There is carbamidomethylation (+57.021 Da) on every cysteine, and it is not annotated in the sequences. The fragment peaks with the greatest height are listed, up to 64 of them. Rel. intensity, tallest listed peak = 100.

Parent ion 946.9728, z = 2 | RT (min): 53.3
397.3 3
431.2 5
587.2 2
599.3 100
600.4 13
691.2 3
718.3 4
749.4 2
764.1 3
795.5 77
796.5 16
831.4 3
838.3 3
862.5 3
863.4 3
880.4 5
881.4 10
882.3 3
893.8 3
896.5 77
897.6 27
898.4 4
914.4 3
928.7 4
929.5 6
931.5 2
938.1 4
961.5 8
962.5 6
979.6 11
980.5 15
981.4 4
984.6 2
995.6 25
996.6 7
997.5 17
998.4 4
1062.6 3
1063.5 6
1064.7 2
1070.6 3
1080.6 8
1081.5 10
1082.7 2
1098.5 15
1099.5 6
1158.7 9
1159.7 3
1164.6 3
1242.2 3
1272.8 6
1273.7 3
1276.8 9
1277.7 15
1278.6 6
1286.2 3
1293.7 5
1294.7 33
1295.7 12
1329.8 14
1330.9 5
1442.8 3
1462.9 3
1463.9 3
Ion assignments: 431.2 y3, 599.3 y5, 600.4 y5 13C, 718.3 b7-NH3, 795.5 y7, 796.5 y7 13C, 880.4 b8-H2O, 881.4 b8-NH3, 882.3 b8-NH3 13C, 896.5 y8, 897.6 y8 13C, 898.4 b8, 938.1 precursor-H2O++, 979.6 b9-H2O, 980.5 b9-NH3, 981.4 b9-NH3 13C, 995.6 y9, 996.6 y9 13C, 997.5 b9, 998.4 b9 13C, 1070.6 a10, 1080.6 b10-H2O, 1081.5 b10-NH3, 1082.7 b10-NH3 13C, 1098.5 b10, 1099.5 b10 13C, 1158.7 y10, 1159.7 y10 13C, 1272.8 y11, 1273.7 y11 13C, 1276.8 b12-H2O, 1277.7 b12-NH3, 1278.6 b12-NH3 13C, 1294.7 b12, 1295.7 b12 13C, 1329.8 y12, 1330.9 y12 13C, 1442.8 y13
First choice: MSTMLGNYVTPVPAQQR - secure
Mods: none
Chemical formula: C81H133N23O25S2
Calculated mass: 1891.9284 Da
Matched intensity: 86%
Protein: Glucose-1-phosphate adenylyltransferase (glgC, U1GBX8)
Protein's organism: Cutibacterium granulosum
Precursor neutral mass: 1891.931 Da
Order not shown by the fragments: M1-M4, P11-V12, P13-A14, Q15-R17

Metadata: Biological source: Cutibacterium granulosum DSM 20700. The sample was digested using trypsin. MS instrument: Orbitrap Fusion Lumos | fragmentation: CID. Fragments were measured at unit resolution, so match them within 0.5 m/z.